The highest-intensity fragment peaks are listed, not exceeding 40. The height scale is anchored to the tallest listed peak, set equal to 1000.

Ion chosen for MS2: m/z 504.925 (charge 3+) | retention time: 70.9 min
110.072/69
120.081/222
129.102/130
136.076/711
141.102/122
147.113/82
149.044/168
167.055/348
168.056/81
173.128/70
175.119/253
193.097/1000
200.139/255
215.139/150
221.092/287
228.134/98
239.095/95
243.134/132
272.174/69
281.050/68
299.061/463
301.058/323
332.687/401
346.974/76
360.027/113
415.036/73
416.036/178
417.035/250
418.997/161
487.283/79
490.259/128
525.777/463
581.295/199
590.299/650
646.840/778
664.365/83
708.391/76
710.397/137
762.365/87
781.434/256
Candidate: GYLEATVDWFRR
Conf.: 0.99
Chemical formula: C70H101N19O19
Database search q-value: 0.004
Protein match: Inorganic pyrophosphatase (PPA1, Q15181)
Observed mass: 1511.753 Da
Specificity: one end was not made by the enzyme
Peak assignments:
- 175.119: y1
- 664.365: y4
- 332.687: y4 2+
- 490.259: y7 2+
- 525.777: y8 2+
- 590.299: y9 2+
- 646.840: y10 2+
- 221.092: b2
- 762.365: y5-NH3
- 581.295: y9-H2O 2+
- 193.097: a2
- 215.139: internal-LE-CO
- 243.134: internal-LE
- 120.081: immonium F
- 136.076: immonium Y

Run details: The specimen is from Homo sapiens. Experimental condition: strain: HEK293; material: cell lysate; extract: GFP-Trap affinity pull-down. The enzyme used for digestion was trypsin. Fragmentation by HCD; spectra measured on Q Exactive HF-X.